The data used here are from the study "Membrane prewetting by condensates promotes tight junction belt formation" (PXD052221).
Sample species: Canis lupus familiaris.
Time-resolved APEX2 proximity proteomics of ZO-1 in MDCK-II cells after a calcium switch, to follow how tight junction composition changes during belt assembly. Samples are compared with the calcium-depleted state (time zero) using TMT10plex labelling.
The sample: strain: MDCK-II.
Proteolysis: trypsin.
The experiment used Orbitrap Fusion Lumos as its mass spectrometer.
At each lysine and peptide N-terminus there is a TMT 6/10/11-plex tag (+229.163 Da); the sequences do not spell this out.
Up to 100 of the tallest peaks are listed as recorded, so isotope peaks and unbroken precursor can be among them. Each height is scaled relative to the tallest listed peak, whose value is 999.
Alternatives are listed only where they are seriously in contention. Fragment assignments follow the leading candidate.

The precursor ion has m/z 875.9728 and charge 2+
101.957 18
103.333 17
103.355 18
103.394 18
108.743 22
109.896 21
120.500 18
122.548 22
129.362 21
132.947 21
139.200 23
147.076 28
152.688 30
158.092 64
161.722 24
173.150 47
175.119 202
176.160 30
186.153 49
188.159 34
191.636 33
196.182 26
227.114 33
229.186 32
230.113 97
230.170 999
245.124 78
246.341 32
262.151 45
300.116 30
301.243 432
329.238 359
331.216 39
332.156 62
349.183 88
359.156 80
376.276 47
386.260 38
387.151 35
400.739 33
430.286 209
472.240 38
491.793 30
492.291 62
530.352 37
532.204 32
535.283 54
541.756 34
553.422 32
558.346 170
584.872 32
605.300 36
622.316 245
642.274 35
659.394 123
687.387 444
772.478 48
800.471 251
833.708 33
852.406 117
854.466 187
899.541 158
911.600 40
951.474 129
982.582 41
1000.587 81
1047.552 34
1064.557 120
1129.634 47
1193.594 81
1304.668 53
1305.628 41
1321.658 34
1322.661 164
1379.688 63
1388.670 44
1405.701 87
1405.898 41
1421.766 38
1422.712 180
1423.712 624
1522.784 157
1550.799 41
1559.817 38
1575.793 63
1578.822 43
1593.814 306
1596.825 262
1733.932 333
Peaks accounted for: 175.12: y1, 262.15: y2, 349.18: y3, 535.28: y5, 622.32: y6, 852.41: y8, 951.47: y9, 1064.56: y10, 1193.59: y11, 1321.66: y12, 1422.71: y13, 329.24: b1, 430.29: b2, 558.35: b3, 687.39: b4, 800.47: b5, 899.54: b6, 1000.59: b7, 1129.63: b8, 158.09: y1-17, 245.12: y2-17, 332.16: y3-17, 982.58: b7-18, 301.24: a1, 530.35: a3, 659.39: a4, 772.48: a5, 230.11: int. TQ, 359.16: int. TQE, 472.24: int. TQEI, 230.17: intact tag
Suggested sequence: VTQEIVTESSVSSR (confidence 99%)
Formula: C70[13C]4H128N19[15N]O28
Mass error: -0.1 ppm
Share of listed intensity explained: 57%
Bond coverage: 12 of 13
Source protein: Desmoglein 3 (DSG2, A0A8C0SF49)
Residues: 912-925
Taxon: Canis lupus
Precursor neutral mass: 1749.931 Da
Residues the ladder does not order: S10-V11